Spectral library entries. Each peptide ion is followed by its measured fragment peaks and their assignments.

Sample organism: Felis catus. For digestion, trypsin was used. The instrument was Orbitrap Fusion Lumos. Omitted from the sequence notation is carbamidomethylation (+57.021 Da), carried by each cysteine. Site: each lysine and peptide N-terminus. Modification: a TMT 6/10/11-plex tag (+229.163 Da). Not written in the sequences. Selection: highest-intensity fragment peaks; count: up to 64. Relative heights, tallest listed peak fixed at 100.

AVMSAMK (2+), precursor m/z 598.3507
101.071	3	?
110.071	7	?
133.042	4	?
136.075	5	?
175.118	3	?
175.156	4	?
176.159	5	?
188.159	5	?
230.169	62	whole tag
248.180	4	?
273.212	11	a(1)
301.206	28	b(1)
316.218	4	?
344.212	13	?
372.279	9	a(2)
376.274	31	y(1)
383.240	4	?
393.232	6	?
400.274	24	b(2)
428.300	2	?
463.284	5	?
471.291	4	?
491.279	7	?
505.316	10	?
506.316	11	?
519.788	3	?
523.344	3	?
531.314	13	b(3)
547.277	4	?
566.329	9	?
572.352	2	?
576.349	3	?
578.352	9	y(3)
589.346	9	precursor-18^2
589.843	17	?
592.327	11	?
604.385	8	?
618.347	13	b(4)
626.256	5	?
634.375	10	?
645.338	3	?
661.391	2	a(5)
665.383	19	y(4)
671.375	3	b(5)-18
689.382	9	b(5)
691.395	6	?
705.431	10	?
725.327	3	?
745.407	3	?
762.435	5	?
765.394	6	?
774.369	2	?
796.422	26	y(5)
809.408	3	?
820.428	19	b(6)
838.436	8	?
852.497	10	?
871.424	9	?
895.490	27	y(6)
966.531	21	?
1020.552	6	?
1037.568	53	?
1038.567	100	?
1041.582	20	?
ID confidence: very high